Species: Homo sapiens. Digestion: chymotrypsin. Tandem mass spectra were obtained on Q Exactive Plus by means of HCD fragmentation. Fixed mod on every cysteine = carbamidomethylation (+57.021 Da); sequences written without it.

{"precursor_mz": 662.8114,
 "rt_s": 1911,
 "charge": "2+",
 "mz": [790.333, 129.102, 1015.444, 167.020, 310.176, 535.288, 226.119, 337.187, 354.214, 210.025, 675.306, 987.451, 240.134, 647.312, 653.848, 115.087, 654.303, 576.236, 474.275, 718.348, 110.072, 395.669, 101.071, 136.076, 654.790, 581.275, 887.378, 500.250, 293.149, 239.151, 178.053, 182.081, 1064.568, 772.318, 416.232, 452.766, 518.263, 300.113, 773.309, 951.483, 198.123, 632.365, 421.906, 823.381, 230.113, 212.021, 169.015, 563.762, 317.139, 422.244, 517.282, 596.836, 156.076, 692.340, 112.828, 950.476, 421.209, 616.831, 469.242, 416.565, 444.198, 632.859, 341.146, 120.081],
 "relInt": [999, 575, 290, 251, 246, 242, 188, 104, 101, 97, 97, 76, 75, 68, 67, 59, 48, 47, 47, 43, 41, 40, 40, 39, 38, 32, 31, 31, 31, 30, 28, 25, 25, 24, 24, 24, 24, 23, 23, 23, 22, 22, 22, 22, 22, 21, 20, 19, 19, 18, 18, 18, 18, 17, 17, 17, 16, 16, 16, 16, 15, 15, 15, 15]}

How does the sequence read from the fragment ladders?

The precursor ion (m/z 662.8114, charge 2+) has a neutral mass of 1323.608 Da.

Starting from water plus a proton (19.018), the y series reads from the C-terminus:
y1 182.081: +163.063 = Y
y2 310.176: +128.095 = K
y4 535.288: +225.112 = a mass that would fit P + Q
What is left from the last y ion to MH+: 789.33 = unidentified residues

b series, read from the N-terminus, starting from a proton (1.007):
b2 317.139: +316.132 = a mass that would fit C(+57.02) + R
b4 576.236: +259.097 = a mass that would fit C(+57.02) + V, or M + Q
b5 675.306: +99.070 = V
b6 790.333: +115.027 = D
b7 887.378: +97.045 = P
b8 1015.444: +128.066 = Q
From the last b ion up to MH+ less water: 291.16 = a mass that would fit K + Y

Together the steps give (316.132 Da)(259.097 Da)VDPQKY, with each open stretch written as its mass.

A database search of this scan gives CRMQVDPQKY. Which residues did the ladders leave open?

316.132 Da is C[Carbamidomethyl]R, whose residues add up to 316.132.
259.097 Da is MQ, whose residues add up to 259.099.
The peptide's calculated mass is 1323.606 Da.

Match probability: 99%
Fragment ions: 182.081 is y1; 310.176 is y2; 535.288 is y4; 317.139 is b2; 576.236 is b4; 675.306 is b5; 790.333 is b6; 395.669 is b6++; 887.378 is b7; 444.198 is b7++; 1015.444 is b8; 293.149 is y2-NH3; 421.209 is y3-NH3; 518.263 is y4-NH3; 300.113 is b2-NH3; 772.318 is b6-H2O; 773.309 is b6-NH3; 563.762 is b9-NH3++; 647.312 is a5; 987.451 is a8; 654.303 is parent-NH3++; 198.123 is int(PQ-CO); 226.119 is int(PQ); 341.146 is int(DPQ); 354.214 is int(PQK); 469.242 is int(DPQK); 101.071 is imm Q; 136.076 is imm Y